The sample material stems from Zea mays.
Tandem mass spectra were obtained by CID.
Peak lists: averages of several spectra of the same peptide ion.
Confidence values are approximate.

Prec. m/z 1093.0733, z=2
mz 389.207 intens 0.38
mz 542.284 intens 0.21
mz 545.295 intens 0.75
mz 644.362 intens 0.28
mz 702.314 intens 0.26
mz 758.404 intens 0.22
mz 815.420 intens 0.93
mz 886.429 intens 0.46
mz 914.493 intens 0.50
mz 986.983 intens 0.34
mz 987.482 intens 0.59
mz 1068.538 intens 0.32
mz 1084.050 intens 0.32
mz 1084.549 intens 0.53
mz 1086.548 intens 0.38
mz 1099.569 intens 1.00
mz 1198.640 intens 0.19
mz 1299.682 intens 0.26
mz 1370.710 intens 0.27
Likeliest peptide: LVSQNC[Carbamidomethyl]LATVGQVGNVGVNQK
Confidence: almost certain
Runners-up: none close
Mods: carbamidomethylation on C6 | Chemical formula: C91H157N29O31S | Matched intensity: 85% | Source protein: Large ribosomal subunit protein uL2cz/uL2cy (rpl2-A, P17788) | Residues whose order the peaks leave open: L1-V2, S3-N5, L7-A8, G11-Q12, V13-G14, G17-V18, N19-K21
Assignments: y_11 = 1099.569; y_5 = 545.295; b_9 = 987.482; prec-17^2+ = 1084.549; y_9 = 914.493; b_8 = 886.429; b_10 = 1086.548; y_3 = 389.207; y_19^2+ = 986.983; prec-18^2+ = 1084.050; b_10-18 = 1068.538; y_6 = 644.362; b_6 = 702.314; y_13 = 1299.682; y_7 = 758.404; b_5 = 542.284; y_12 = 1198.640